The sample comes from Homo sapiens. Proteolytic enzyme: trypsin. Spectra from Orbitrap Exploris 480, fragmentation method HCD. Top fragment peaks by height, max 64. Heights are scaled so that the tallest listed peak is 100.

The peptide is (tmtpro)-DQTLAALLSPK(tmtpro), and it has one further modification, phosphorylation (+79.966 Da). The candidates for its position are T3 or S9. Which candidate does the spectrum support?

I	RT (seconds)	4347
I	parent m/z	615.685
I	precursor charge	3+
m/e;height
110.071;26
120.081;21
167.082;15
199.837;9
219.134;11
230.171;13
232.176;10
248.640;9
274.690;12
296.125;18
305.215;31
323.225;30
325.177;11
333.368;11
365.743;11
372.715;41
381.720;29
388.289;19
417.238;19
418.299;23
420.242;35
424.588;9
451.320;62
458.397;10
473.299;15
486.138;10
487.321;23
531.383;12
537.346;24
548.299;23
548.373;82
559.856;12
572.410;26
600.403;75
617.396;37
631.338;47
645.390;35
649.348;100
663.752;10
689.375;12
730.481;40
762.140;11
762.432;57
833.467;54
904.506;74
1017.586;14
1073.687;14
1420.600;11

(tmtpro)-DQTLAALLS(ph)PK(tmtpro), modified at S9. ion(s): b(3) at 649.348, b(4) at 762.432 and b(6) at 904.506 | fits: S9 | does not fit: T3.

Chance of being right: 99%
Matched peaks:
274.69,y(2)++
305.22,tag ion
365.74,y(4)-H3PO4++
420.24,b(1)
451.32,y(1)
548.30,b(2)
548.37,y(2)
617.40,y(3)-H3PO4
631.34,b(3)-H2O
649.35,b(3)
730.48,y(4)-H3PO4
762.43,b(4)
833.47,b(5)
904.51,b(6)
1017.59,b(7)